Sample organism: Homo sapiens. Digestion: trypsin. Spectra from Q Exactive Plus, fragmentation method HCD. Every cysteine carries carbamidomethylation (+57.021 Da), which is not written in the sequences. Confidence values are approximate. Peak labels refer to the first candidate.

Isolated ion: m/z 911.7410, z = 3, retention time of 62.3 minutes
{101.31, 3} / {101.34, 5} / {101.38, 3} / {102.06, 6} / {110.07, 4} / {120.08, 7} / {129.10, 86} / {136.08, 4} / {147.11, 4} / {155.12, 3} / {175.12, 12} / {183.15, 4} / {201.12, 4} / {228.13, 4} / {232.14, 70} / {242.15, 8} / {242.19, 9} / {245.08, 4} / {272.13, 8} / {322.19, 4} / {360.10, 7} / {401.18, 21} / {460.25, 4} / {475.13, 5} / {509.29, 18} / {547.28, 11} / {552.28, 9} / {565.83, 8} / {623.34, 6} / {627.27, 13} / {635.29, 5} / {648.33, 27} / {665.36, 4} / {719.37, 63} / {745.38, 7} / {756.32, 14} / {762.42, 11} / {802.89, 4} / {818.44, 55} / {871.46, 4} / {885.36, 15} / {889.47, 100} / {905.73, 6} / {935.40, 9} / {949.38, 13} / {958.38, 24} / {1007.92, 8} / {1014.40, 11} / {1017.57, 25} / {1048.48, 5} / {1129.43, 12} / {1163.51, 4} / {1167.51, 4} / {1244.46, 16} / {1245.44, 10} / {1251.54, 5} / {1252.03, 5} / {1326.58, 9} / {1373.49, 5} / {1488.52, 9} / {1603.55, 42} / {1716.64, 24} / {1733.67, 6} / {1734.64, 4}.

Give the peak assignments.
175.12 = y1 +R; 232.14 = y2 +G; 460.25 = y4 +LD; 547.28 = y5 +S; 648.33 = y6 +T; 719.37 = y7 +A; 818.44 = y8 +V; 889.47 = y9 +A; 1017.57 = y10 +K; 509.29 = y10 2+; 565.83 = y11 2+ +L; 623.34 = y12 2+ +D; 745.38 = y14 2+ +ED; 802.89 = y15 2+ +D; 272.13 = b2 +RD; 401.18 = b3 +E; 627.27 = b5 +PE; 756.32 = b6 +E; 885.36 = b7 +E; 1014.40 = b8 +E; 1129.43 = b9 +D; 1244.46 = b10 +D; 1373.49 = b11 +E; 1488.52 = b12 +D; 1603.55 = b13 +D; 1716.64 = b14 +L; 958.38 = b16 2+ +KA; 1007.92 = b17 2+ +V; 1251.54 = b22 2+; 871.46 = y9-H2O; 949.38 = b16-H2O 2+; 905.73 = prec-H2O 3+; 201.12 = internal-SL; 242.15 = internal-AVA; 242.19 = internal-LK; 245.08 = internal-DE; 360.10 = internal-EDD; 475.13 = internal-DDED; 102.06 = imm. E

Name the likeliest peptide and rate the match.
RDEPEEEEDDEDDLKAVATSLDGR (0.99)

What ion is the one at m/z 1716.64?
Peak at m/z 1716.64, assigned b14: the first 14 residues (RDEPEEEEDDEDDL), charge 1+.

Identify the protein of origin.
Serine/threonine-protein kinase WNK2 (WNK2, Q9Y3S1), residues 170 to 193.

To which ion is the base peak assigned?
m/z 889.47 represents y9, namely the last 9 residues (AVATSLDGR), charge 1+.

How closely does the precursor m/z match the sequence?
Since the calculated m/z is 911.7372, the error works out to +4.2 ppm.